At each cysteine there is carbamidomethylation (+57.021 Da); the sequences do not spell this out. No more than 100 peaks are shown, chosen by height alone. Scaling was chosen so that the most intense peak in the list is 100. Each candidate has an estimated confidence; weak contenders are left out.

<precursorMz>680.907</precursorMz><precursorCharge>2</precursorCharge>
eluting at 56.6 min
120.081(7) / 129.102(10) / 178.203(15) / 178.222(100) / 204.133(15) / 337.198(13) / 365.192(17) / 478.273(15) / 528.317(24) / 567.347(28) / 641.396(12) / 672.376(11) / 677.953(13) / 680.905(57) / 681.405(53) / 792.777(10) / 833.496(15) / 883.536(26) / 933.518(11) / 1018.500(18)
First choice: AGVHIK[+114.0429]LPNLGK
Estimated confidence: confident, 99%
Chemical formula: C61H105N19O16
Intensity explained: 61%
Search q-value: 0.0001
Precursor neutral mass: 1359.799 Da
Order taken from the database: A1-V3, P8-L10, G11-K12
Fragment ions: 129.102 y1-18, 204.133 y2, 337.198 a4, 365.192 b4, 478.273 b5, 528.317 y5, 567.347 y9^2+, 641.396 y6, 680.905 precursor^2+, 681.405 precursor^2+ 13C, 833.496 b7, 883.536 y7

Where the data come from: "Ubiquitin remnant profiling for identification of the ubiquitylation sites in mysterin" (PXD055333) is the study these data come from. The sample was sourced from Homo sapiens. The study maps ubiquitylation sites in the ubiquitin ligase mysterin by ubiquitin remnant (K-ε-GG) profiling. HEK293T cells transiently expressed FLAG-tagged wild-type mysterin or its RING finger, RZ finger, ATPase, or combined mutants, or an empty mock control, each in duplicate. The sample: strain: HEK293T; material: cells; genotype: mysterin RING finger and ATPase mutant (H4014N/K2426A/K2775A) overexpression; extract: K-ε-GG ubiquitin remnant peptide enrichment. The proteins were cleaved with trypsin. These are HCD spectra acquired on Orbitrap Fusion Lumos.